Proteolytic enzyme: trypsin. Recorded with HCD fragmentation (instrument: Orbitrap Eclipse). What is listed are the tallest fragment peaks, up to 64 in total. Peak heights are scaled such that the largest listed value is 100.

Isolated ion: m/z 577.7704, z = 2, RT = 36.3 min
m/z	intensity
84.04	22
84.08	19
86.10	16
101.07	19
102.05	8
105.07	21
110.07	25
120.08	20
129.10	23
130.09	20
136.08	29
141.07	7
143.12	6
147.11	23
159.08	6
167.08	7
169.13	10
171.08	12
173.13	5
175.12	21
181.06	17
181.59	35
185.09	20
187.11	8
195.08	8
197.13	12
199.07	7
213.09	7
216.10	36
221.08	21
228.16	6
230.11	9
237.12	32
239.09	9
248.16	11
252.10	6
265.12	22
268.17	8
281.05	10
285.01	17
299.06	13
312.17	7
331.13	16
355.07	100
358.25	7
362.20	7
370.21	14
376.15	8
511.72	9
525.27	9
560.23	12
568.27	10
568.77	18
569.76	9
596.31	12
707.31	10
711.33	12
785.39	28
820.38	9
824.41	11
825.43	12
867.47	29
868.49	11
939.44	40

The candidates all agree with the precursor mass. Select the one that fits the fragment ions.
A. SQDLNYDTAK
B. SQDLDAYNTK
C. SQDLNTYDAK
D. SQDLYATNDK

Answer: B
Number of matched b and y ions: 6 for A, 10 for B, 6 for C and 6 for D.

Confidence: 99%
Fragment matches: y1 = 147.11, y2 = 248.16, y3 = 362.20, y4 = 525.27, y5 = 596.31, y6 = 711.33, y7 = 824.41, y8 = 939.44, b2 = 216.10, b3 = 331.13, y1-H2O = 129.10, y1-NH3 = 130.09, b2-NH3 = 199.07, precursor-H2O^2+ = 568.77, imm. Q-NH3 = 84.04, imm. K-NH3 = 84.08, imm. L/I = 86.10, imm. Q = 101.07, imm. Y = 136.08